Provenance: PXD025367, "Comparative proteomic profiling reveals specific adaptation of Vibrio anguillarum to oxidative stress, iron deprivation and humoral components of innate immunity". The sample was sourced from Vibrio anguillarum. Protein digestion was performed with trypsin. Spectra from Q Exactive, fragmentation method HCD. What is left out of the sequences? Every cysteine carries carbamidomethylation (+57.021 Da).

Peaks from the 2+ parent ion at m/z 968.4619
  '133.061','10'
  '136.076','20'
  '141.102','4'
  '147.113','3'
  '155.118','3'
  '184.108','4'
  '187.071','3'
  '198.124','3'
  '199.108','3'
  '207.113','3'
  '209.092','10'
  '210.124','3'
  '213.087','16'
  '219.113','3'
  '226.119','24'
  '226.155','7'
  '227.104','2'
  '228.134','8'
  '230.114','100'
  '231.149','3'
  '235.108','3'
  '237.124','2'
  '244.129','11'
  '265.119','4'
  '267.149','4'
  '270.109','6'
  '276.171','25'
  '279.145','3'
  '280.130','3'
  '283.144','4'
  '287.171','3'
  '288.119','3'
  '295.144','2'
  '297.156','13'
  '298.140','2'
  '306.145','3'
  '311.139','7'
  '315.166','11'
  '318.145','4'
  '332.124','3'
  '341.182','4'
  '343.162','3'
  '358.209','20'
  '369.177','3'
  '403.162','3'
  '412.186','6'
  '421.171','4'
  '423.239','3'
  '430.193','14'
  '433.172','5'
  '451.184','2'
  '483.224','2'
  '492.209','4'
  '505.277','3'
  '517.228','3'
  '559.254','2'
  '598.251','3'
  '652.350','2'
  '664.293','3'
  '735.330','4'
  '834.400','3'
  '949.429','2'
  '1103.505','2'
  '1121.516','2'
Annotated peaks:
| m/z | ion |
|---|---|
| 133.061 | y1 |
| 230.114 | y2 |
| 358.209 | y3 |
| 505.277 | y4 |
| 652.350 | y5 |
| 244.129 | b2 |
| 315.166 | b3 |
| 430.193 | b4 |
| 517.228 | b5 |
| 664.293 | b6 |
| 735.330 | b7 |
| 834.400 | b8 |
| 949.429 | b9 |
| 1121.516 | b11 |
| 213.087 | y2-NH3 |
| 341.182 | y3-NH3 |
| 226.119 | b2-H2O |
| 227.104 | b2-NH3 |
| 297.156 | b3-H2O |
| 298.140 | b3-NH3 |
| 412.186 | b4-H2O |
| 1103.505 | b11-H2O |
| 287.171 | a3 |
| 187.071 | AD internal |
| 207.113 | SF-CO internal |
| 219.113 | FA internal |
| 226.155 | KP internal |
| 235.108 | SF internal |
| 237.124 | TY-CO internal |
| 265.119 | TY internal |
| 267.149 | FF-CO internal |
| 270.109 | DAT-H2O internal |
| 276.171 | FK internal |
| 283.144 | YF-CO internal |
| 288.119 | DAT internal |
| 295.144 | FF internal |
| 306.145 | SFA internal |
| 311.139 | YF internal |
| 421.171 | ADSF internal |
| 423.239 | FFK internal |
| 451.184 | DATY internal |
| 483.224 | ATYF internal |
| 559.254 | TYFF internal |
| 136.076 | Imm-Y |
Candidate: DKADSFAVDATYFFKPN (prob. 99%)
PTMs: none
Chemical formula: C90H126N20O28
Calculated monoisotopic mass: 1934.9050 Da
Share of listed intensity explained: 83%
Bond coverage: 14 of 16
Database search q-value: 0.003
Source protein: Major outer membrane protein OmpU (ompU, Q8GD13)
Taxon: Vibrio anguillarum
Cleavage: one end was not made by the enzyme